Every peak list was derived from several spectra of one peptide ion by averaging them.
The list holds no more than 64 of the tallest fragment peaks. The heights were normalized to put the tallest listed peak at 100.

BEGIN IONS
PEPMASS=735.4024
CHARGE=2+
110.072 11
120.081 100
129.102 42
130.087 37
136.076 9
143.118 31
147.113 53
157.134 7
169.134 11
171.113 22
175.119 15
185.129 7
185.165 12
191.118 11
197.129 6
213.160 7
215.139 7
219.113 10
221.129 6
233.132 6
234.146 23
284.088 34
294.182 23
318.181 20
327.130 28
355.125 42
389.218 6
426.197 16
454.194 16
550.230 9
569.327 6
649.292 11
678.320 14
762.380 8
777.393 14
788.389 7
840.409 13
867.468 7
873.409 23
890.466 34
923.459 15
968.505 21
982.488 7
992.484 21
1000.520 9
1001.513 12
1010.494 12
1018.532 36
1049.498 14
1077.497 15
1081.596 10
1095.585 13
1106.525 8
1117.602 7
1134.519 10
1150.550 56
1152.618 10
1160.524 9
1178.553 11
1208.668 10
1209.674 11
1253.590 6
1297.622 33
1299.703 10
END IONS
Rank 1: AVFALGAGVDSILSK + a sodium ion in place of a proton (+21.982 Da) (site open) (confidence 0.99)
Taxon: Escherichia coli
Peak labels:
  120.081 Imm-F
  129.102 y1-H2O
  130.087 y1-NH3
  143.118 a2
  147.113 y1
  171.113 b2
  234.146 y2
  318.181 b3
  389.218 b4
  923.459 b10
  968.505 y10
  982.488 a11
  992.484 b11-H2O
  1010.494 b11
  1081.596 y11
  1152.618 y12
  1299.703 y13

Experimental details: The sample analysed here came from Escherichia coli. These are HCD spectra.